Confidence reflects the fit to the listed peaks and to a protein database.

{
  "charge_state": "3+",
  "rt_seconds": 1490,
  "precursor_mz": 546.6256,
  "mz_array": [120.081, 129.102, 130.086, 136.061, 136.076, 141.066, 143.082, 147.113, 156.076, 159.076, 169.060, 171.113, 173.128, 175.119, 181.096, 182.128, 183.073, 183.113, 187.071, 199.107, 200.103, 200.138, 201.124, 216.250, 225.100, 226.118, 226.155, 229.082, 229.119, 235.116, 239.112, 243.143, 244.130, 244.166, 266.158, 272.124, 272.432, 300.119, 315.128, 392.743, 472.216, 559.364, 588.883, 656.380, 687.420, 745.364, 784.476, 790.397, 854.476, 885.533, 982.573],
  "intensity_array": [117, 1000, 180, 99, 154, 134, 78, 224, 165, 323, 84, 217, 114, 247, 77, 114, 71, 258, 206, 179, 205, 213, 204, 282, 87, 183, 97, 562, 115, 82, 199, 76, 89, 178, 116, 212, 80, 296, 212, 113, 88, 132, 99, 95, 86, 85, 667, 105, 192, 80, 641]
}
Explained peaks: y1 +K at 147.113, y4 +KQR at 559.364, y5 +Q at 687.420, y6 +P at 784.476, y6++ at 392.743, y7 +T at 885.533, y8 +P at 982.573, b2 +(+42.01)-AD at 229.082, b3 +A at 300.119, y1-H2O at 129.102, y1-NH3 at 130.086, a3 at 272.124, int(DAQ) at 315.128
Candidate: (+42.01)-ADAQVEPTPQKQRK
Conf.: 0.99
Molecular formula: C69H116N22O24
Monoisotopic mass: 1636.8533 Da
Stretches of unproven order: A1-D2, Q4-E6, K11-R13

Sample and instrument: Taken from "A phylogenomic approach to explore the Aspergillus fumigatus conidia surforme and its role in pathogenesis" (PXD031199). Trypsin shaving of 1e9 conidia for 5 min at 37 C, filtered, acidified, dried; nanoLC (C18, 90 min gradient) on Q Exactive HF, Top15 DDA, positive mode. The digesting enzyme was trypsin. MS/MS acquired on Q Exactive HF.